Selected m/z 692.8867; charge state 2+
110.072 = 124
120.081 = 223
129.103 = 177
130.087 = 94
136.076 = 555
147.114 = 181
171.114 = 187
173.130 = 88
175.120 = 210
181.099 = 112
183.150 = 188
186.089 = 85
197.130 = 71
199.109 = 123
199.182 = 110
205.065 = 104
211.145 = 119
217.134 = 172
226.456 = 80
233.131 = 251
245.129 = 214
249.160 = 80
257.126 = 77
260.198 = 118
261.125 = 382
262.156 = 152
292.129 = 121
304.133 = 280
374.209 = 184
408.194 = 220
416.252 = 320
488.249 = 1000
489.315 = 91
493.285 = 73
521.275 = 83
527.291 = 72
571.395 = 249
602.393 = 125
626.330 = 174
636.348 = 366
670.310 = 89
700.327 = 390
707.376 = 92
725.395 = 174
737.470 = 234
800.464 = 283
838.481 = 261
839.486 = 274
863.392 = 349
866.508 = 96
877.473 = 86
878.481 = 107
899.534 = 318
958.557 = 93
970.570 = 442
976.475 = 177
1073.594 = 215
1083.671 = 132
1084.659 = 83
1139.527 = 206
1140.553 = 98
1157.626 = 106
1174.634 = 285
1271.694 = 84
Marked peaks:
129.103: y1-H2O
130.087: y1-NH3
147.114: y1
183.150: a2
211.145: b2
260.198: y2
602.393: y5
636.348: y11++
670.310: b6
958.557: y8
1073.594: y9
1157.626: y10-NH3
1174.634: y10
1271.694: y11
Call: LPTDENLLTQIK
Estimated confidence: very strong
PTMs: none | Elemental formula: C61H105N15O21 | Calculated mass: 1383.7609 Da | Mass error: -1.5 ppm | Backbone bonds with an ion: 8 of 11 | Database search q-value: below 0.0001 | Residues the ladder does not order: E5-N6, L8-Q10
Probable co-eluting peptide: FPYIYPDPESR, charge 2, m/z 692.33; its peaks: y1 175.120, b2 245.129, b3 408.194, y4 488.249, b4 521.275, y6 700.327, y7 863.392, y8 976.475

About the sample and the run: Enzymatic digestion was performed using trypsin. Peptides were fragmented with HCD.